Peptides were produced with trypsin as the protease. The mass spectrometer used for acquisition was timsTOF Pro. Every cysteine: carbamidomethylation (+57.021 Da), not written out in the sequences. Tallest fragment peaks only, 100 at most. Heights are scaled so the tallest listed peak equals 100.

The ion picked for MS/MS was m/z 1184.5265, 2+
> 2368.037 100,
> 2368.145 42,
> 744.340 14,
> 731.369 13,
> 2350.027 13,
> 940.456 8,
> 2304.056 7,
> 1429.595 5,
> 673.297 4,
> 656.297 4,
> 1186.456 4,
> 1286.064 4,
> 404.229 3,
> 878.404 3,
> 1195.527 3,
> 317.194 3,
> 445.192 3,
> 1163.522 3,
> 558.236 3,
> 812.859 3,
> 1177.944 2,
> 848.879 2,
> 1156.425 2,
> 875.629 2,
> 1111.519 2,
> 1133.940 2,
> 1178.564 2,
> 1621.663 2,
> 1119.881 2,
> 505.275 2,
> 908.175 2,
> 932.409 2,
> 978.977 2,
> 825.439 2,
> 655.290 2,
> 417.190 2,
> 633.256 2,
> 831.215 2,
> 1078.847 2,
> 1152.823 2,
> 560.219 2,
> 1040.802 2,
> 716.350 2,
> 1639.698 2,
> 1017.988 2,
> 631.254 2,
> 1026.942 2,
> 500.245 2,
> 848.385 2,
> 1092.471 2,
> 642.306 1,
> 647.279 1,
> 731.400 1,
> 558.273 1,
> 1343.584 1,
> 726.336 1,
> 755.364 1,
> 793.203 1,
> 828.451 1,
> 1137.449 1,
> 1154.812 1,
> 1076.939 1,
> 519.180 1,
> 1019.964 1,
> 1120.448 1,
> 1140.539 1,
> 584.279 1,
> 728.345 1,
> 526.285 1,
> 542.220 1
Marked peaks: 317.194 is y3, 404.229 is y4, 505.275 is y5, 731.369 is y7, 878.404 is y8, 812.859 is y15++, 848.385 is y16++, 1026.942 is y19++, 445.192 is b4, 558.273 is b5, 673.297 is b6, 744.340 is b7, 940.456 is b9, 655.290 is b6-H2O, 726.336 is b7-H2O, 1140.539 is b11-H2O, 716.350 is a7, 2368.037 is p, 848.879 is y16++ M+1
ID: SVEEIDAPVSMANM(ox)M(ox)PETSAAR (weak, 55%) / SVEEIDAPVSM(ox)ANMM(ox)PETSAAR (weak, 40%)
The peaks do not settle the modification site.
Measured neutral mass: 2367.038 Da